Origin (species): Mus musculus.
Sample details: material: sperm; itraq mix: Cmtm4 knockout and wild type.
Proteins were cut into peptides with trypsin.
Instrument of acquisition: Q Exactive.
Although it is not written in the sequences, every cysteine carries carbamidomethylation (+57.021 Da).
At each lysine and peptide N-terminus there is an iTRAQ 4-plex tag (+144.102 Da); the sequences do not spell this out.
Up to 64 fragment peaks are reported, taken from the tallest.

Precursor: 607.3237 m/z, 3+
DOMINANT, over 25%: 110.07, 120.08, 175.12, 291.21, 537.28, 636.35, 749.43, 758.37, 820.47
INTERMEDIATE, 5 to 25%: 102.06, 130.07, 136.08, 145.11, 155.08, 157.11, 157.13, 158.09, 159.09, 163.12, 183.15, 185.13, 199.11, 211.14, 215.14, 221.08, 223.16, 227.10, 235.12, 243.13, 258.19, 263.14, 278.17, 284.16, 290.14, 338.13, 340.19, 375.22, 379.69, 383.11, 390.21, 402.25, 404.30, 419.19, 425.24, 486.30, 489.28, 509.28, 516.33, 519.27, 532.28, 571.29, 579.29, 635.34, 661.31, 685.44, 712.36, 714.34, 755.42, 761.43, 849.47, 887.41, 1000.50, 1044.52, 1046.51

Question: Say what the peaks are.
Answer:
175.12	y1 +R
290.14	y2 +S[Formyl]
419.19	y3 +E
532.28	y4 +L
661.31	y5 +E
758.37	y6 +P
379.69	y6++
887.41	y7 +E
1000.50	y8 +L
390.21	b3 +ASS
537.28	b4 +F
636.35	b5 +V
749.43	b6 +L
820.47	b7 +A
157.11	y1-H2O
158.09	y1-NH3
519.27	b4-H2O
509.28	a4
157.13	internal-LA-CO
185.13	internal-LA
199.11	internal-EP-CO
215.14	internal-LE-CO
227.10	internal-EP
243.13	internal-LE
340.19	internal-LEP
102.06	Imm-E
120.08	Imm-F
145.11	intact tag

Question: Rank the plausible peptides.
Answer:
- ASSFVLALEPELES[Formyl]R: 0.90

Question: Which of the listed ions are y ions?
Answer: y1, y2, y3, y4, y5, y6, y7 and y8.

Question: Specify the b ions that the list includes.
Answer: b3, b4, b5, b6 and b7.

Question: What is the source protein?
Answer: Dolichyl-diphosphooligosaccharide--protein glycosyltransferase subunit 1 (Rpn1, Q91YQ5), residues 67 to 81.